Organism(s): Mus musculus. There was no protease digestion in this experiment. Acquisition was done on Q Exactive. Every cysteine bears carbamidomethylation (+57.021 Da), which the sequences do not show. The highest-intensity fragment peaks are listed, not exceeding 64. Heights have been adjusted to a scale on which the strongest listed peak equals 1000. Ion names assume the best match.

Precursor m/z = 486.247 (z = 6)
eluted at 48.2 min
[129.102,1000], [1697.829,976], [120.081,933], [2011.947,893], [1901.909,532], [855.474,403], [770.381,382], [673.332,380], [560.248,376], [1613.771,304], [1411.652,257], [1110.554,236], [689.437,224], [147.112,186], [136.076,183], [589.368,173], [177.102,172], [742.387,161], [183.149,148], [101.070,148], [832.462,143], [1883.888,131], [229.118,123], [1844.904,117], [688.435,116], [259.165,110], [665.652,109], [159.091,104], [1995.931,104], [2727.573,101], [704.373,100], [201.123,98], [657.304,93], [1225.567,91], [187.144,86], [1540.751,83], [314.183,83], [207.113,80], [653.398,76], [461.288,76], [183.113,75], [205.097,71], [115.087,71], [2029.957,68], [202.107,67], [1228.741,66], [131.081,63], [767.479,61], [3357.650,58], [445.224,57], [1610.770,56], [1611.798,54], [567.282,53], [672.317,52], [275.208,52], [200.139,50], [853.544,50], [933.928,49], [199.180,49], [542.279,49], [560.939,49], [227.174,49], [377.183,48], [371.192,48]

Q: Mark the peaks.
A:
  101.070 Imm-Q
  120.081 Imm-F
  129.102 y1-H2O
  136.076 Imm-Y
  147.112 y1
  159.091 Imm-W
  177.102 int GF-CO
  200.139 int KA
  201.123 a2
  205.097 int GF
  229.118 b2
  275.208 y2
  314.183 int KAN
  377.183 b7-NH3++
  445.224 int MKAN
  461.288 y3
  673.332 b6
  704.373 y5
  742.387 b14-H2O++
  770.381 b7
  832.462 y6
  1110.554 y8
  1225.567 y9
  1411.652 y10
  1610.770 y12
  1697.829 y13
  1844.904 y14
  1883.888 y15-H2O
  1901.909 y15
  2011.947 y16-H2O
  2029.957 y16

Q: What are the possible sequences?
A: LDMKANPIQGFSAKWDYDKNEWKK - 0.99

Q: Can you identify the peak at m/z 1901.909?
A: m/z 1901.909 = y15; the last 15 residues (GFSAKWDYDKNEWKK), charge 1+.

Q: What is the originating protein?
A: Cytochrome c oxidase subunit 4 isoform 1, mitochondrial (Cox4i1, P19783), residues 146 to 169.